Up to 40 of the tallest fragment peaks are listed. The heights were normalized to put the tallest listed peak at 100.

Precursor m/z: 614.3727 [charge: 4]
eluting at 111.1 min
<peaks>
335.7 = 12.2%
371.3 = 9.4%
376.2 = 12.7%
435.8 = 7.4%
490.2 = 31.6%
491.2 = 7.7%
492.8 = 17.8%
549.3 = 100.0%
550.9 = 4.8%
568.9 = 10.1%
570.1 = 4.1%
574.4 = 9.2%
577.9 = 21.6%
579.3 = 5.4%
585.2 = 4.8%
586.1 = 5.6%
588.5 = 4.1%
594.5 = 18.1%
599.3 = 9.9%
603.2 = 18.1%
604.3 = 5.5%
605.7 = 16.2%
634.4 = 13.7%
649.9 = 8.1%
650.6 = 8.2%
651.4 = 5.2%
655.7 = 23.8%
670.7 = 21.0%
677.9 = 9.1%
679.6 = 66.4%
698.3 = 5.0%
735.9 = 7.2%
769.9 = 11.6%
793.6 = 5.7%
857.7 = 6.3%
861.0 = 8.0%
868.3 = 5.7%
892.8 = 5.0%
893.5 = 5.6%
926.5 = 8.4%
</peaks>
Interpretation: [TMT6plex]-GAQLAAENLGISLASLLLNK[TMT6plex]
Posterior probability: 99%
Competing matches: nothing close
Modifications: a TMT 6/10/11-plex tag on the N-terminus and a TMT 6/10/11-plex tag on K20
Chemical formula: C104[13C]8H194N26[15N]2O32
Monoisotopic mass: 2453.4623 Da
Intensity explained: 76%
Bonds covered: 12 of 19
Source protein: Porphobilinogen deaminase (Hmbs, P22907)
Order not shown by the fragments: G1-L4, E7-N8, L13-A14, S15-L17
Fragment matches: {"376.2": "y1", "490.2": "y2", "603.2": "y3", "550.9": "y8++", "594.5": "y9++", "650.6": "y10++", "679.6": "y11++", "735.9": "y12++", "857.7": "y14++", "892.8": "y15++", "599.3": "b4", "335.7": "b5++", "371.3": "b6++", "492.8": "b8++", "549.3": "b9++", "577.9": "b10++", "634.4": "b11++", "677.9": "b12++", "769.9": "b14++", "926.5": "b17++", "698.3": "y4-H2O", "568.9": "b10-H2O++", "861.0": "b16-H2O++", "491.2": "y2 isotope", "604.3": "y3 isotope"}

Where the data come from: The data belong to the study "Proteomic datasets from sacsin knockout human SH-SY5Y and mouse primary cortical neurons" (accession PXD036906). This sample is of Mus musculus origin. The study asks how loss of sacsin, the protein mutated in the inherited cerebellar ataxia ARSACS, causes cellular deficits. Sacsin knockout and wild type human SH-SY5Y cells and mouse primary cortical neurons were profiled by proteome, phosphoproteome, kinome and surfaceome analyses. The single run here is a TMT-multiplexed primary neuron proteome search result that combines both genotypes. The protease used was trypsin. The peptide ions were fragmented by CID. Low-resolution MS/MS; allow 0.5 m/z on fragment masses.